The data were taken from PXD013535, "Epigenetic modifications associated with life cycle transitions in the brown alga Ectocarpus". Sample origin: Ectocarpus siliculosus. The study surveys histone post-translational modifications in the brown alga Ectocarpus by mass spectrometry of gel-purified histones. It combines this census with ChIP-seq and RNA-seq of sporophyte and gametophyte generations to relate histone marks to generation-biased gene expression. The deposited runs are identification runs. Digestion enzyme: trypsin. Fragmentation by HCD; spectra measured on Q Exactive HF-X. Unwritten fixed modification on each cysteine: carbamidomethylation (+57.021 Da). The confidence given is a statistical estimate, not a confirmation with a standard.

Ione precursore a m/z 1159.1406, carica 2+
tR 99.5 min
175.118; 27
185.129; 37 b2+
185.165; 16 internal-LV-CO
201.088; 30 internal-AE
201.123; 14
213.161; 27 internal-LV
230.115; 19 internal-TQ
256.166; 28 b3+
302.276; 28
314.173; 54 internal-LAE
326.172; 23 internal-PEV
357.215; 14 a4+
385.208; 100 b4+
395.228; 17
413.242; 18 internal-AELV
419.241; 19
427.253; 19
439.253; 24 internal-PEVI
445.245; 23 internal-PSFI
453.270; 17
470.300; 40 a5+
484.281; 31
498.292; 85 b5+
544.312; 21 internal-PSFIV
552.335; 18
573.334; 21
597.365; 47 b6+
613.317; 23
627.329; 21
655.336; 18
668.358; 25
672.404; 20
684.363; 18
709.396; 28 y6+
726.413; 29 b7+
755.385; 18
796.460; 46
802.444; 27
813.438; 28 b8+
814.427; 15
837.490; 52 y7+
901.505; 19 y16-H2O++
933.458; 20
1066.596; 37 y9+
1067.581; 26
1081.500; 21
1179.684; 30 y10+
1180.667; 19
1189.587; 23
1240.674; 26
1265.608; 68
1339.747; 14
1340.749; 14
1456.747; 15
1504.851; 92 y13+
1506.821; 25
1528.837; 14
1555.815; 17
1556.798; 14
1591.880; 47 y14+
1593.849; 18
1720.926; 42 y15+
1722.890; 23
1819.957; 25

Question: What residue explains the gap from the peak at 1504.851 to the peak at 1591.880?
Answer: The peaks are 87.029 apart, matching serine (S) with residue mass 87.032.

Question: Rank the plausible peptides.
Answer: ALAELVESPEVITQKPSFIVF (prob. 99%)

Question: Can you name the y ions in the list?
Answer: y6, y7, y9, y10, y13, y14 and y15.